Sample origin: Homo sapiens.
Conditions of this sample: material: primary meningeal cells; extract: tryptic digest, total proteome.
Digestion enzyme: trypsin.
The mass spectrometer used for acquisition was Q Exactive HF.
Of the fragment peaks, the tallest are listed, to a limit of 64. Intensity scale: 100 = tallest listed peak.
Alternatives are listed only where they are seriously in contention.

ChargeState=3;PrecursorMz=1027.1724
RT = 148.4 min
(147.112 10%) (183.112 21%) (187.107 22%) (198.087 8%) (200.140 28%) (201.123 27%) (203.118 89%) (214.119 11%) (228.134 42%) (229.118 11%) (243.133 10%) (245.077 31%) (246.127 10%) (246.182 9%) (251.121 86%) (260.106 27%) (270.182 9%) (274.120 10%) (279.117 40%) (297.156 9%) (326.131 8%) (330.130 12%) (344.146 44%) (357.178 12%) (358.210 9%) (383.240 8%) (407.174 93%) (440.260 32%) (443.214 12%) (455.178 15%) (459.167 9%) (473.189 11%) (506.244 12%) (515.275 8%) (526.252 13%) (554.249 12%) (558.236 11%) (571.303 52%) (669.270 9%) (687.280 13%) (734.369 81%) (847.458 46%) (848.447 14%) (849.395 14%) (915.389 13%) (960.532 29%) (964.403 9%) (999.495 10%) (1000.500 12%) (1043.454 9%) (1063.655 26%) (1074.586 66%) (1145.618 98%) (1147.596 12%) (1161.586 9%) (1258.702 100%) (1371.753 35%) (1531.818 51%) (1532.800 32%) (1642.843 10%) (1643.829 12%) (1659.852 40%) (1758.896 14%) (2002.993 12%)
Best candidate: FMQVEDVDIDEVQC[+57.0215]ILANLIYMGHVK [firm, 99%]
PTMs: carbamidomethylation on C14
Explained intensity: 71%
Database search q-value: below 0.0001
Precursor neutral mass: 3078.495 Da
Order taken from the database: F1-M2, E5-V7, D10-V12, C14-I15
Peak identities: 147.112 = y1 | 200.140 = internal QV-28 | 201.123 = internal VE-28 | 228.134 = internal QV | 229.118 = internal VE | 245.077 = internal ED | 246.127 = internal C[+57.0215]I-28 | 246.182 = y2 | 251.121 = a2 | 260.106 = internal MQ | 274.120 = internal C[+57.0215]I | 279.117 = b2 | 326.131 = internal MGH | 330.130 = internal DVD | 344.146 = internal VED | 357.178 = internal QVE | 383.240 = y3 | 407.174 = b3 | 440.260 = y4 | 443.214 = internal VEDV | 473.189 = internal DIDE | 506.244 = b4 | 571.303 = y5 | 734.369 = y6 | 847.458 = y7 | 849.395 = b7 | 960.532 = y8 | 964.403 = b8 | 1074.586 = y9 | 1145.618 = y10 | 1258.702 = y11 | 1531.818 = y13 | 1642.843 = y14-17 | 1659.852 = y14 | 2002.993 = y17